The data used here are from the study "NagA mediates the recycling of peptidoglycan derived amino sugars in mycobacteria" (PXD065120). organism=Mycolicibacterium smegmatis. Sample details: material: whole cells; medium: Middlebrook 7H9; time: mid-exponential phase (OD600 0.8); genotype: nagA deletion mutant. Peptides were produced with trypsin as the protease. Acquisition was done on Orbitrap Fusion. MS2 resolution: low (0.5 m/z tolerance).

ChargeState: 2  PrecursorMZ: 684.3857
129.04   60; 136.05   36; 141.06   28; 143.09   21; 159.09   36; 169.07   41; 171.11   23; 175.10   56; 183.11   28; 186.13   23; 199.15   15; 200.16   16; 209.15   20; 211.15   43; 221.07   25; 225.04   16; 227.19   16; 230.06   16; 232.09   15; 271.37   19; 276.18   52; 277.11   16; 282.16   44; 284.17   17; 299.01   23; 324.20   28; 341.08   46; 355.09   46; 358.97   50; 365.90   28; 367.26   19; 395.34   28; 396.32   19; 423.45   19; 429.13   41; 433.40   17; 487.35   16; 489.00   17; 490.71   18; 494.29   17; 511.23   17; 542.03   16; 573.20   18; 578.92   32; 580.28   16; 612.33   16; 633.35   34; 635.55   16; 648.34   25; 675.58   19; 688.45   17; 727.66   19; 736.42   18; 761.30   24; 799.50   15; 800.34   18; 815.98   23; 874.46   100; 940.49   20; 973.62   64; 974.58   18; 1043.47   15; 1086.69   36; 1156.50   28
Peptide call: APLLVIQGANDTR
Probability: 99%
Runners-up: nothing close
Monoisotopic mass: 1366.7569 Da
Backbone bonds with an ion: 8 of 12
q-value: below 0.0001
Protein's organism: Mycolicibacterium smegmatis
Explained peaks:
141.06: a2
169.07: b2
175.10: y1
276.18: y2
282.16: b3
367.26: a4
395.34: b4
494.29: b5
633.35: y6
675.58: prec-H2O²⁺
761.30: y7
874.46: y8
973.62: y9
974.58: y9 M+1
1086.69: y10